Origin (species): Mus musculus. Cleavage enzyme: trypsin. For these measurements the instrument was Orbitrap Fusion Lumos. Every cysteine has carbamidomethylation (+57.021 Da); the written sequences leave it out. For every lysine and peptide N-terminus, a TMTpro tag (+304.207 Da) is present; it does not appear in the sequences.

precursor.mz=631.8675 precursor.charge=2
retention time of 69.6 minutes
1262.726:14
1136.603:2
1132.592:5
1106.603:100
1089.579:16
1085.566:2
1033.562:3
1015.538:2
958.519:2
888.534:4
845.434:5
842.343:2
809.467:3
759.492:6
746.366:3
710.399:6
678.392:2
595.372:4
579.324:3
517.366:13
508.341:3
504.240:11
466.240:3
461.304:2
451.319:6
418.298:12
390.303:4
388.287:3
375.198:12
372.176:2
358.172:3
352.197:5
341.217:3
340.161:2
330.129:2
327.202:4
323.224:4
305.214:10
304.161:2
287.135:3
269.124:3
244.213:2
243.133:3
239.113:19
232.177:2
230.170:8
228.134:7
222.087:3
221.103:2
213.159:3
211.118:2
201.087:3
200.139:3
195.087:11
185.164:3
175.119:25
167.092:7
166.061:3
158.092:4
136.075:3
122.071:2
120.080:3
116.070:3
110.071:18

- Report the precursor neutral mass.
  Using (m/z − 1.00728) × 2, the mass is 1261.720 Da.

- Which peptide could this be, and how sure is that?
  LVIEEAER 99%

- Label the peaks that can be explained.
  y(1) 175.119
y(2) 304.161
y(3) 375.198
y(4) 504.240
y(6) 746.366
y(7) 845.434
b(1) 418.298
b(2) 517.366
b(4) 759.492
b(5) 888.534
y(1)-NH3 158.092
y(2)-NH3 287.135
y(3)-NH3 358.172
a(1) 390.303
precursor 1262.726
internal EEA 330.129
internal IEE 372.176
cleaved tag 305.214

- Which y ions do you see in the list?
  y1, y2, y3, y4, y6 and y7.

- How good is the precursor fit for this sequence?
  Theory gives m/z 631.8674; the error is then +0.2 ppm.

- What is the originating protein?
  T-complex protein 1 subunit delta (Cct4, P80315), residues 396 to 403.

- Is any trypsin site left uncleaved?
  No site was missed.